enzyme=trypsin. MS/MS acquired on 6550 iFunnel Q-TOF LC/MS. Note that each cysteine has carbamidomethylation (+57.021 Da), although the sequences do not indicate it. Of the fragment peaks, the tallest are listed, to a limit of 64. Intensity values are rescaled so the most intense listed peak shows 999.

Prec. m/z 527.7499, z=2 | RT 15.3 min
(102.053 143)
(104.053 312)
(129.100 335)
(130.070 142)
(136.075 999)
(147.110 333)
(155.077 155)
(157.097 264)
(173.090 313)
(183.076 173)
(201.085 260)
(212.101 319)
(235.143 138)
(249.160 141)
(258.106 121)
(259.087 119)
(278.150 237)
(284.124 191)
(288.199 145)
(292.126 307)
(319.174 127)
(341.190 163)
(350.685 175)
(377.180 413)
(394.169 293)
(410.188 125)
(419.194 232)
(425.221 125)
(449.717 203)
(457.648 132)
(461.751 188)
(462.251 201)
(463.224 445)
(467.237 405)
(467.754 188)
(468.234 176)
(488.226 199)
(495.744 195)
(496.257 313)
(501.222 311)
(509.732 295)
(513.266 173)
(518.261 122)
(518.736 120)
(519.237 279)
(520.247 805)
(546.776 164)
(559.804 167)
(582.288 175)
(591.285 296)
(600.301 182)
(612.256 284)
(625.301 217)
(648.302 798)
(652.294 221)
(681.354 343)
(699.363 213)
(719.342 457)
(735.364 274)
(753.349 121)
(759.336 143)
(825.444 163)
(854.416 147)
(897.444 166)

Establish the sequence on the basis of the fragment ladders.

The precursor ion (m/z 527.7499, charge 2+) has a neutral mass of 1053.485 Da.

y series read C-terminus first; origin at water plus a proton (19.018):
y1 147.110: +128.092 = K
y2 278.150: +131.040 = M
y3 425.221: +147.071 = F
y4 496.257: +71.036 = A
y5 625.301: +129.044 = E
y6 753.349: +128.048 = Q
y7 854.416: +101.067 = T
Between the last y ion and the whole peptide (MH+): 200.08 = perhaps A + E (order unknown)

Reading, N- to C-terminus: {200.08}TQEAFMK (unresolved stretches are given as masses).

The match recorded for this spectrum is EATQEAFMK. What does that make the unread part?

- EA: calculated 200.080, observed 200.08
Calculated mass 1053.480 Da; observed 1053.485 Da.

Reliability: 99%
Marked peaks: 463.224 y8++ | 377.180 y6++ | 129.100 y1-H2O+ | 147.110 y1+ | 173.090 a2+ | 496.257 y4+ | 104.053 imm(M) | 612.256 b6-H2O+ | 519.237 p-NH3++ | 735.364 y6-H2O+ | 201.085 b2+ | 278.150 y2+ | 419.194 y7-NH3++ | 625.301 y5+ | 284.124 b3-H2O+ | 183.076 b2-H2O+ | 854.416 y7+ | 102.053 a1+ | 759.336 b7-H2O+ | 425.221 y3+ | 753.349 y6+ | 518.736 p-H2O++